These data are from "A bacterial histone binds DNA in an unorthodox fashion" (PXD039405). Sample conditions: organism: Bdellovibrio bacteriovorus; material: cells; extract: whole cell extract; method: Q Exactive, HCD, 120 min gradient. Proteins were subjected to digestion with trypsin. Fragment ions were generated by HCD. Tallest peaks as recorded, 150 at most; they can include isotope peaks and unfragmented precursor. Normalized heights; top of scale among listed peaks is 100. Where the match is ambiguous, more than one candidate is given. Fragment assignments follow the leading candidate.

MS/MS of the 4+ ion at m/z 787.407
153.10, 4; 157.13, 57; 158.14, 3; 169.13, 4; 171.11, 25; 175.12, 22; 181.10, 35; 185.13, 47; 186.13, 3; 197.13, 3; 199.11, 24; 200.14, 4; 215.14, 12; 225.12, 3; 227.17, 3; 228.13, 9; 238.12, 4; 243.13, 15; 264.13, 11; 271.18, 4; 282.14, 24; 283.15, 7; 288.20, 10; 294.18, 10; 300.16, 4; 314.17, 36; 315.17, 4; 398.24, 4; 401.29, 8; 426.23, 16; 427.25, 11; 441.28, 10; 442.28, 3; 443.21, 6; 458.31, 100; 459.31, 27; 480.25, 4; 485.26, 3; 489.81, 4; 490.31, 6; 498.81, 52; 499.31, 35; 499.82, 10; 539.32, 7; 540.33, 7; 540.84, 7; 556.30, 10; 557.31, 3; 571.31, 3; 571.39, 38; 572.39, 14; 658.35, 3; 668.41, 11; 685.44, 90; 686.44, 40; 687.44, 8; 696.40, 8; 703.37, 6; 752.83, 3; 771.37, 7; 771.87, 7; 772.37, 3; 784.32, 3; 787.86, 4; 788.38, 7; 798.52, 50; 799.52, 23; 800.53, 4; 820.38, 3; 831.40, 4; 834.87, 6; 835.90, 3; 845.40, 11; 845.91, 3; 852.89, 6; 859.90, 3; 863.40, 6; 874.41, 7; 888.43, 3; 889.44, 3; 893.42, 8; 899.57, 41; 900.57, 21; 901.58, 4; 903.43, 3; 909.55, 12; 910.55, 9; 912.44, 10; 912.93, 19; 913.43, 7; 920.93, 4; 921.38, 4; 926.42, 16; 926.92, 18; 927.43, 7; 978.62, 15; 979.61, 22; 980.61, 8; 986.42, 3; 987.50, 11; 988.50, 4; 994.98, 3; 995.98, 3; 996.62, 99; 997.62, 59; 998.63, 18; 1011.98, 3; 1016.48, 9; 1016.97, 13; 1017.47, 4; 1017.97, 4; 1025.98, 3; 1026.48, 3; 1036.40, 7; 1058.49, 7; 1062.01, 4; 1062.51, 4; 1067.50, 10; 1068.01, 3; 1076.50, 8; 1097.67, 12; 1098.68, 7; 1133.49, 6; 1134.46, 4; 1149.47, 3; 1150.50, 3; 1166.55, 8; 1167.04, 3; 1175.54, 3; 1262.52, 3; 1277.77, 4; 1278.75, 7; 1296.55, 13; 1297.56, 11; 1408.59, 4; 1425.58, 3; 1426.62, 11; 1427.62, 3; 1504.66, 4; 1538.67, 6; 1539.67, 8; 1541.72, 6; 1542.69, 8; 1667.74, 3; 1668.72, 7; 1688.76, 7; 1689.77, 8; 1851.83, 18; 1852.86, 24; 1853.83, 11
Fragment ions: [(175.12, "y1 +R"), (288.20, "y2 +I"), (401.29, "y3 +L"), (458.31, "y4 +G"), (571.39, "y5 +I"), (685.44, "y6 +N"), (798.52, "y7 +L"), (899.57, "y8 +T"), (996.62, "y9 +P"), (498.81, "y9(2+)"), (1097.67, "y10 +T"), (185.13, "b2 +AL"), (314.17, "b3 +E"), (427.25, "b4 +L"), (556.30, "b5 +E"), (703.37, "b6 +F"), (1541.72, "b13"), (1851.83, "b15 +FY"), (926.42, "b15(2+)"), (271.18, "y2-NH3"), (441.28, "y4-NH3"), (668.41, "y6-NH3"), (978.62, "y9-H2O"), (489.81, "y9-H2O(2+)"), (490.31, "y9-NH3(2+)"), (540.33, "y10-H2O(2+)"), (1277.77, "y12-H2O"), (1278.75, "y12-NH3"), (1016.48, "b17-H2O(2+)"), (1016.97, "b17-NH3(2+)"), (157.13, "a2"), (171.11, "int(IG)"), (181.10, "int(PT-H2O)"), (197.13, "int(TL-H2O)"), (199.11, "int(PT)"), (200.14, "int(LN-CO)"), (215.14, "int(TL)"), (225.12, "int(LE-H2O)"), (227.17, "int(LI)"), (228.13, "int(LN)"), (243.13, "int(LE)"), (282.14, "int(PTT-H2O)"), (300.16, "int(PTT)"), (398.24, "int(LNIG)"), (426.23, "int(PTLN)"), (485.26, "int(LELE)"), (539.32, "int(PTLNI)"), (158.14, "a2 isotope"), (186.13, "b2 isotope"), (283.15, "int(PTT-H2O) isotope"), (315.17, "b3 isotope"), (442.28, "y4-NH3 isotope"), (459.31, "y4 isotope"), (499.31, "y9(2+) isotope"), (499.82, "y9(2+) 2nd isotope"), (540.84, "y10-H2O(2+) isotope"), (557.31, "b5 isotope"), (572.39, "y5 isotope"), (686.44, "y6 isotope"), (687.44, "y6 2nd isotope"), (799.52, "y7 isotope"), (800.53, "y7 2nd isotope"), (900.57, "y8 isotope"), (901.58, "y8 2nd isotope"), (926.92, "b15(2+) isotope"), (927.43, "b15(2+) 2nd isotope"), (997.62, "y9 isotope"), (1017.47, "b17-NH3(2+) isotope"), (1017.97, "b17-NH3(2+) 2nd isotope"), (1098.68, "y10 isotope")]
Best match: ALELEFLDHKDDDFYPTTPTLNIGLIR, 99%
Modifications: none
Monoisotopic mass: 3145.5972 Da
Share of listed intensity explained: 72%
Cleavages seen: 17 of 26
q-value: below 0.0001
Protein's organism: Bdellovibrio bacteriovorus
Observed mass: 3145.599 Da
Order not shown by the fragments: A1-L2, L7-D13, F14-Y15, P16-T17